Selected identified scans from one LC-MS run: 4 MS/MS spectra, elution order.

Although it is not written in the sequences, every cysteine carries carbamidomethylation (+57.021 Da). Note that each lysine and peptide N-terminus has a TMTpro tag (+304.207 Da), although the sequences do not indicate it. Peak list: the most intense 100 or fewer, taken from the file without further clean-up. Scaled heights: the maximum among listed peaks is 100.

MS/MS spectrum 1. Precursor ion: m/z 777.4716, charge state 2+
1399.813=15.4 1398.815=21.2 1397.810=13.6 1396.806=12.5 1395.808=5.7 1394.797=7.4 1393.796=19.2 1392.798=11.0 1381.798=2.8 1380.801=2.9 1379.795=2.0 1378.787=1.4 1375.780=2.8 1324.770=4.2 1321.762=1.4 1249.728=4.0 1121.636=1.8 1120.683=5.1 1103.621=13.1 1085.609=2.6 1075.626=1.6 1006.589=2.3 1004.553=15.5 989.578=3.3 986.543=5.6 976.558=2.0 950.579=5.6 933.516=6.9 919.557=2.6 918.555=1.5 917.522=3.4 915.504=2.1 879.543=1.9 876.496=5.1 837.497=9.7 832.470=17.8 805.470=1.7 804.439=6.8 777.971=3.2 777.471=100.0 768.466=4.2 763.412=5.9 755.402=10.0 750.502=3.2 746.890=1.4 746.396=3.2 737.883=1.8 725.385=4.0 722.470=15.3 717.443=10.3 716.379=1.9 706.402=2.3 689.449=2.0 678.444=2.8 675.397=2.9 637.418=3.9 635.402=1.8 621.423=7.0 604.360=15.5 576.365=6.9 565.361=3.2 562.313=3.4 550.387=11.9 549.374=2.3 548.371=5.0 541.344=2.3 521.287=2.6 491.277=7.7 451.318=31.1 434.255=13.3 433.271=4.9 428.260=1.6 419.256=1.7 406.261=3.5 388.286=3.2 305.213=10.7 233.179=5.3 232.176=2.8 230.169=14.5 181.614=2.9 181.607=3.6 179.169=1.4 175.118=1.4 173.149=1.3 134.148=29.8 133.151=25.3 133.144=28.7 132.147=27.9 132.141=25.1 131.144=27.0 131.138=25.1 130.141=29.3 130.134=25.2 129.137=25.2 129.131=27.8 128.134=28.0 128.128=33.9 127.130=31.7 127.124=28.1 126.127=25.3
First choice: EGLIDTAVK (prob. 0.99)
Precursor error: -2.3 ppm
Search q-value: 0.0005
Order not shown by the fragments: none
Annotation: 451.318 y1, 550.387 y2, 621.423 y3, 722.470 y4, 837.497 y5, 419.256 y5 2+, 950.579 y6, 1120.683 y8, 434.255 b1, 491.277 b2, 604.360 b3, 717.443 b4, 832.470 b5, 933.516 b6, 1004.553 b7, 1103.621 b8, 915.504 b6-H2O, 986.543 b7-H2O, 1085.609 b8-H2O, 406.261 a1, 576.365 a3, 689.449 a4, 976.558 a7, 1075.626 a8, 768.466 precursor-H2O 2+, 777.471 precursor 2+, 305.213 cleaved tag, 126.127 tag reporter, 127.124 tag reporter, 127.130 tag reporter, 128.128 tag reporter, 128.134 tag reporter, 129.131 tag reporter, 129.137 tag reporter, 130.134 tag reporter, 130.141 tag reporter, 131.138 tag reporter, 131.144 tag reporter, 132.141 tag reporter, 132.147 tag reporter, 133.144 tag reporter, 133.151 tag reporter, 134.148 tag reporter, 777.971 precursor 2+ 13C

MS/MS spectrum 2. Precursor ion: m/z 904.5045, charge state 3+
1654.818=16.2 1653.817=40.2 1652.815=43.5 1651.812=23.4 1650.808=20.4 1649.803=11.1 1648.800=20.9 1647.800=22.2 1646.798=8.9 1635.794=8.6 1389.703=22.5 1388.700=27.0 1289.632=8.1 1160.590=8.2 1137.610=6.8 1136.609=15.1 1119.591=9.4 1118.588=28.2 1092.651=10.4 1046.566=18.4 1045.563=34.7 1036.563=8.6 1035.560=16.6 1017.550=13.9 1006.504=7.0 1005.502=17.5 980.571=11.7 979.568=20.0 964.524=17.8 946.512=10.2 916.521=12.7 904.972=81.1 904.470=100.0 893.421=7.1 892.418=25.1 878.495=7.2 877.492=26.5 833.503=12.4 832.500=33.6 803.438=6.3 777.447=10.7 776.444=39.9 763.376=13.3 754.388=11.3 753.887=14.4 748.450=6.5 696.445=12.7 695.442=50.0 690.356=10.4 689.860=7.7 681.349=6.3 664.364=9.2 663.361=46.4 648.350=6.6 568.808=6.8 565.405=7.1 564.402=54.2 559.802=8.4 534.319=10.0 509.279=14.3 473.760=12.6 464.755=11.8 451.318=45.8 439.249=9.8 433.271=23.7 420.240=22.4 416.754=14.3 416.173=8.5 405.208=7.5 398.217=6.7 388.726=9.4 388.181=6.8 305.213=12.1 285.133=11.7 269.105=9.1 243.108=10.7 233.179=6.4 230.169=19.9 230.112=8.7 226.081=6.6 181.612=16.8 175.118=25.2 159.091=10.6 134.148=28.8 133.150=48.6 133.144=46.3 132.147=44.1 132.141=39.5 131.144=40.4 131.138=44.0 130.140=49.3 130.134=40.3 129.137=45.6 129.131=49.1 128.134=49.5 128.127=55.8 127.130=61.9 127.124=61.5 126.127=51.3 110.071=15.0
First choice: QTEITSATQNQLLFHMLK (prob. 0.99)
Precursor error: -2.1 ppm
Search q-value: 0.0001
Order not shown by the fragments: Q9-L12
Annotation: 451.318 y1, 564.402 y2, 695.442 y3, 832.500 y4, 416.754 y4 2+, 979.568 y5, 1092.651 y6, 433.271 b1, 534.319 b2, 663.361 b3, 776.444 b4, 877.492 b5, 964.524 b6, 1035.560 b7, 1136.609 b8, 946.512 b6-H2O, 1017.550 b7-H2O, 1118.588 b8-H2O, 748.450 a4, 230.112 int. TQ, 243.108 int. QN, 269.105 int. HM, 285.133 int. FH, 388.181 int. SATQ, 398.217 int. LFH, 416.173 int. FHM, 110.071 immonium H, 305.213 cleaved tag, 126.127 tag reporter, 127.124 tag reporter, 127.130 tag reporter, 128.127 tag reporter, 128.134 tag reporter, 129.131 tag reporter, 129.137 tag reporter, 130.134 tag reporter, 130.140 tag reporter, 131.138 tag reporter, 131.144 tag reporter, 132.141 tag reporter, 132.147 tag reporter, 133.144 tag reporter, 133.150 tag reporter, 134.148 tag reporter, 565.405 y2 13C, 664.364 b3 13C, 696.445 y3 13C, 777.447 b4 13C, 833.503 y4 13C, 878.495 b5 13C, 980.571 y5 13C, 1036.563 b7 13C, 1119.591 b8-H2O 13C, 1137.610 b8 13C

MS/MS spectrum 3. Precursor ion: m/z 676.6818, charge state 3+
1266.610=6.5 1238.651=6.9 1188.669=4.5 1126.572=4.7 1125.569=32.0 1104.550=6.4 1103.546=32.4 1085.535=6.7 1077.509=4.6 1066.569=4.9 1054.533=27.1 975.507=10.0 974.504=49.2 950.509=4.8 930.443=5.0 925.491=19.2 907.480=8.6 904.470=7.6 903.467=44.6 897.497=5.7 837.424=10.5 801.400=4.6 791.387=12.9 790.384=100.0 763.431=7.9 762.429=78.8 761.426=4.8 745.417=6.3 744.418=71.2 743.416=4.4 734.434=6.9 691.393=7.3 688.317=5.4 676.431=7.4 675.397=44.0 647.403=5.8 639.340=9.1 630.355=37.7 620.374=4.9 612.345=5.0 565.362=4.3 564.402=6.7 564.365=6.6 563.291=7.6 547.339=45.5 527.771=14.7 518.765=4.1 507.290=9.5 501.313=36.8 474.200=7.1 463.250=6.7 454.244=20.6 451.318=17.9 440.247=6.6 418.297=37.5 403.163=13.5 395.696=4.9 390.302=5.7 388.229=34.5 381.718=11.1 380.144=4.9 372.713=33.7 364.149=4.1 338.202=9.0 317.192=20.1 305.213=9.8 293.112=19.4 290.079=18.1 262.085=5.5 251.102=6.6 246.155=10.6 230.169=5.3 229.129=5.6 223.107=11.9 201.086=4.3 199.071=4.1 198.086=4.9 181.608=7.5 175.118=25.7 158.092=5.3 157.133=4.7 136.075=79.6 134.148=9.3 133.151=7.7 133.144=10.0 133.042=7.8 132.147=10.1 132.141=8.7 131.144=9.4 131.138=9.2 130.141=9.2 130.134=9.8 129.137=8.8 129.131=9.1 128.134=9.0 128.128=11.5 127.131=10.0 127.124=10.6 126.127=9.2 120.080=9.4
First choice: LEQSYEALCELAAAR (prob. 0.99)
Precursor error: -4.1 ppm
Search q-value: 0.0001
Order not shown by the fragments: Q3-S4
Annotation: 175.118 y1, 246.155 y2, 317.192 y3, 388.229 y4, 501.313 y5, 630.355 y6, 790.384 y7, 395.696 y7 2+, 903.467 y8, 974.504 y9, 1103.546 y10, 1266.610 y11, 418.297 b1, 547.339 b2, 762.429 b4, 925.491 b5, 1054.533 b6, 1125.569 b7, 1238.651 b8, 158.092 y1-NH3, 229.129 y2-NH3, 612.345 y6-H2O, 1085.535 y10-H2O, 744.418 b4-H2O, 907.480 b5-H2O, 390.302 a1, 647.403 a3, 734.434 a4, 897.497 a5, 201.086 int. EA, 223.107 int. SY-CO, 251.102 int. SY, 262.085 int. CE-CO, 290.079 int. CE, 293.112 int. YE, 364.149 int. YEA, 380.144 int. SYE, 403.163 int. LCE, 474.200 int. EALC, 133.042 immonium C(cam), 136.075 immonium Y, 305.213 cleaved tag, 126.127 tag reporter, 127.124 tag reporter, 127.131 tag reporter, 128.128 tag reporter, 128.134 tag reporter, 129.131 tag reporter, 129.137 tag reporter, 130.134 tag reporter, 130.141 tag reporter, 131.138 tag reporter, 131.144 tag reporter, 132.141 tag reporter, 132.147 tag reporter, 133.144 tag reporter, 133.151 tag reporter, 134.148 tag reporter, 745.417 b4-H2O 13C, 763.431 b4 13C, 791.387 y7 13C, 904.470 y8 13C, 975.507 y9 13C, 1104.550 y10 13C, 1126.572 b7 13C

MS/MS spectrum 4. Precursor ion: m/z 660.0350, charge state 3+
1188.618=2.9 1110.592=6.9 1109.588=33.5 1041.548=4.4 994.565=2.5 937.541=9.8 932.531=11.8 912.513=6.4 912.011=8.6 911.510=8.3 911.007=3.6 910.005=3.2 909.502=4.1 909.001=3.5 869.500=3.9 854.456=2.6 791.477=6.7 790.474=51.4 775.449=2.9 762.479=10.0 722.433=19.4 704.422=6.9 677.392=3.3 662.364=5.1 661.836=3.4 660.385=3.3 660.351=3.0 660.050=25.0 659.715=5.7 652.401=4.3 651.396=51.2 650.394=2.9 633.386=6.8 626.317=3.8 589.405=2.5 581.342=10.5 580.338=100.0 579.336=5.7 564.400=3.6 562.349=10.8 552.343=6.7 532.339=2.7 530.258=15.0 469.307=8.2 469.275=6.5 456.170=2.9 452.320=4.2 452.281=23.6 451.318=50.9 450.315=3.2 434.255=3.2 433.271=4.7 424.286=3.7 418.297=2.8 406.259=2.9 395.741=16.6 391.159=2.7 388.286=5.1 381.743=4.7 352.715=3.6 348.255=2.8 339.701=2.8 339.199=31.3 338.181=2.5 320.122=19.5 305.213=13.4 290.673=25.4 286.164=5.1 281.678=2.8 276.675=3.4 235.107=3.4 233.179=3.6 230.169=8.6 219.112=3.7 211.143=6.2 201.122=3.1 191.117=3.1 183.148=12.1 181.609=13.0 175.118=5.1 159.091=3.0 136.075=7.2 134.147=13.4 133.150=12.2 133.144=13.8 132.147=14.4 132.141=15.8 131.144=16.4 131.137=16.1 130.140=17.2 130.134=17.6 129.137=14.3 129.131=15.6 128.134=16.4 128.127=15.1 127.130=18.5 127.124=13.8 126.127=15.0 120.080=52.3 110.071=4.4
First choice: FQPLFGDFAAEK (prob. 0.99)
Precursor error: -1.3 ppm
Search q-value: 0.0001
Order not shown by the fragments: A10-E11
Annotation: 451.318 y1, 651.396 y3, 722.433 y4, 869.500 y5, 1041.548 y7, 1188.618 y8, 452.281 b1, 580.338 b2, 677.392 b3, 790.474 b4, 937.541 b5, 994.565 b6, 1109.588 b7, 562.349 y2-H2O, 281.678 y2-H2O 2+, 633.386 y3-H2O, 704.422 y4-H2O, 352.715 y4-H2O 2+, 424.286 a1, 552.343 a2, 762.479 a4, 183.148 int. PL-CO, 191.117 int. FA-CO, 211.143 int. PL, 219.112 int. FA, 320.122 int. FGD, 339.199 int. QPL, 391.159 int. GDFA, 530.258 int. PLFGD, 120.080 immonium F, 305.213 cleaved tag, 126.127 tag reporter, 127.124 tag reporter, 127.130 tag reporter, 128.127 tag reporter, 128.134 tag reporter, 129.131 tag reporter, 129.137 tag reporter, 130.134 tag reporter, 130.140 tag reporter, 131.137 tag reporter, 131.144 tag reporter, 132.141 tag reporter, 132.147 tag reporter, 133.144 tag reporter, 133.150 tag reporter, 134.147 tag reporter, 452.320 y1 13C, 581.342 b2 13C, 652.401 y3 13C, 791.477 b4 13C, 1110.592 b7 13C

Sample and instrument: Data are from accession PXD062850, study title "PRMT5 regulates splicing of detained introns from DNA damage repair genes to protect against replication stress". Material from Homo sapiens was analysed. The study asks why Merkel cell carcinoma cells are sensitive to PRMT5 inhibition. Cells were treated with a PRMT5 inhibitor for 4, 8 or 12 days and profiled by multiplexed TMT proteomics, alongside CRISPR screening and transcriptome analysis of detained intron splicing. Conditions of this sample: material: Merkel cell carcinoma cells. Enzyme: trypsin. Instrument: Orbitrap Eclipse (fragmentation by HCD).